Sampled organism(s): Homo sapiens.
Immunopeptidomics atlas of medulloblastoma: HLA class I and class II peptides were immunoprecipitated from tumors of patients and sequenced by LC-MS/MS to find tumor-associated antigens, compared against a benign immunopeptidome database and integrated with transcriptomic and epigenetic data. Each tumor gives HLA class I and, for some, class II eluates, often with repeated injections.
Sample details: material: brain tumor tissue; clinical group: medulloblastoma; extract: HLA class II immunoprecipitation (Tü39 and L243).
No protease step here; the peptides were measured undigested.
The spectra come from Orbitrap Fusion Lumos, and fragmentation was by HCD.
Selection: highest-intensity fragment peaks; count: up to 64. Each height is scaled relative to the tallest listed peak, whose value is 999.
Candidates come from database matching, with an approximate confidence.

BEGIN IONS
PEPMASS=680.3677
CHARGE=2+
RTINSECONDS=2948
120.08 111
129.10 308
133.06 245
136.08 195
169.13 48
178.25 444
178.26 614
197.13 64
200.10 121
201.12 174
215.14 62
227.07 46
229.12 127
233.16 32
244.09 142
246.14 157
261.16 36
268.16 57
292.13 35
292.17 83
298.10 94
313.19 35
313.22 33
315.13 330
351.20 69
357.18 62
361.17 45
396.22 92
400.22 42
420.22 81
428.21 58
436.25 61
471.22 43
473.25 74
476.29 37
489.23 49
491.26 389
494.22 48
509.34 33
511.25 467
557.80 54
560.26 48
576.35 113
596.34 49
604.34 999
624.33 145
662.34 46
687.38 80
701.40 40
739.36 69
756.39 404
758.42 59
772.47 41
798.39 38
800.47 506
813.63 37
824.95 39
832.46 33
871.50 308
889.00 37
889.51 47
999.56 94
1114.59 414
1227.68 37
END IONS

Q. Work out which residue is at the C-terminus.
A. It is asparagine (N).

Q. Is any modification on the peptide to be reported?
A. No reportable modification.

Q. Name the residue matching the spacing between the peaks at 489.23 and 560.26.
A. The interval measures 71.03 and matches alanine (A), residue mass 71.04.

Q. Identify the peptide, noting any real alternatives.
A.
  GAYKAIPVAQDLN | very high

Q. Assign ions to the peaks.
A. 133.06 y1, 136.08 imm(Y), 169.13 internal PV-CO, 197.13 internal PV, 200.10 internal AQ, 229.12 y2-NH3, 244.09 internal QD, 246.14 y2, 268.16 internal PVA, 292.13 b3, 292.17 internal YK, 313.22 internal KAI, 315.13 internal AQD, 351.20 b7 2+, 357.18 internal QDL, 361.17 y3, 396.22 internal PVAQ, 420.22 b4, 428.21 internal AQDL, 436.25 b9 2+, 471.22 y4-H2O, 473.25 b5-H2O, 476.29 internal YKAI, 489.23 y4, 491.26 b5, 511.25 internal PVAQD, 557.80 b11 2+, 560.26 y5, 576.35 a6, 604.34 b6, 624.33 internal PVAQDL, 701.40 b7, 739.36 y7-NH3, 756.39 y7, 772.47 a8, 800.47 b8, 871.50 b9, 999.56 b10, 1114.59 b11, 1227.68 b12

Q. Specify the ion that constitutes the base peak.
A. Ion: b6. m/z: 604.34. Corresponds to the first 6 residues (GAYKAI), charge 1+.